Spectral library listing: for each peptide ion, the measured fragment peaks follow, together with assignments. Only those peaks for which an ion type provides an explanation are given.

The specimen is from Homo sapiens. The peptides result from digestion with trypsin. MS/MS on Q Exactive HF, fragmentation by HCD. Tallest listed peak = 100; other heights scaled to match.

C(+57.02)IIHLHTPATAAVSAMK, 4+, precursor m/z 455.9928
104.05 31 "immonium M"; 110.07 64 "immonium H"; 129.10 72 "y1-H2O"; 130.09 24 "y1-NH3"
147.11 76 "y1"; 173.09 17 "int. AT"; 246.13 48 "a2"; 274.12 29 "b2"
278.15 43 "y2"; 349.19 22 "y3"; 436.22 100 "y4"; 438.23 27 "b7^2"
522.27 20 "b9^2"; 524.27 17 "b4"; 535.29 39 "y5"; 563.80 42 "b10-H2O^2"
599.31 20 "b11-H2O^2"; 606.33 27 "y6"; 677.37 16 "y7"; 875.45 30 "b7"
Assignment confidence: confident